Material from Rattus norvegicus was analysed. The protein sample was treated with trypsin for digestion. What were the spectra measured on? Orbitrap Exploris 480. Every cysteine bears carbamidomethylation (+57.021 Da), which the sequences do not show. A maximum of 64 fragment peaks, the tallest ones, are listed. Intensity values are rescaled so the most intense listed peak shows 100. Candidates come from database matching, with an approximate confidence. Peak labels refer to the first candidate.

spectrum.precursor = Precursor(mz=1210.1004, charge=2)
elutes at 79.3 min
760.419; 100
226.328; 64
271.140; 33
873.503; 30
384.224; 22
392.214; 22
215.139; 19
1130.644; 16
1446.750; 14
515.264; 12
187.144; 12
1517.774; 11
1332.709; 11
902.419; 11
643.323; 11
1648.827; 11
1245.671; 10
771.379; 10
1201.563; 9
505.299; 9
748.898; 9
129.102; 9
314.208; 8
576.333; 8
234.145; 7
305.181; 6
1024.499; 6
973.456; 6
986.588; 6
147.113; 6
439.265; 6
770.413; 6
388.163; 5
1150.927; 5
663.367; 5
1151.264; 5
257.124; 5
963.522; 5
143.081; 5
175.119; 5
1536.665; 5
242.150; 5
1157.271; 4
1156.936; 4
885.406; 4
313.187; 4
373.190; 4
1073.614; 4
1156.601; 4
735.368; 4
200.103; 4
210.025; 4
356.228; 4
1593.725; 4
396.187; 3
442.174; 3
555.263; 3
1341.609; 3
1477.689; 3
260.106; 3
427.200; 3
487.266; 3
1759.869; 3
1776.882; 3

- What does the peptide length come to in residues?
  Residues: 24.

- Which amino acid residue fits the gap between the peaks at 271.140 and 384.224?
  The two peaks differ by 113.084; this matches leucine or isoleucine (L/I), residue mass 113.084.

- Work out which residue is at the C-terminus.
  That is lysine (K).

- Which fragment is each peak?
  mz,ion
760.42,y8
271.14,b3
873.50,y9
384.22,b4
392.21,y4
1130.64,y12
1446.75,y15
515.26,b5
1517.77,y16
1332.71,y14
902.42,b8
643.32,b6
1648.83,y17
1245.67,y13
771.38,b7
505.30,y5
129.10,y1-H2O
314.21,int SIL
576.33,y6
234.15,y2
305.18,y3
973.46,b9
986.59,y10
147.11,y1
388.16,int MQQ
663.37,y7
257.12,int QQ
143.08,b2
242.15,int QL
313.19,int AQL
373.19,int QLM
1073.61,y11
200.10,int AQ
356.23,a4
260.11,int MQ
487.27,a5
1759.87,y18-NH3
1776.88,y18

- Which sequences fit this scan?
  {"AAQLMQQMANSN(+0.98)GSILPSALSASK": "99%"}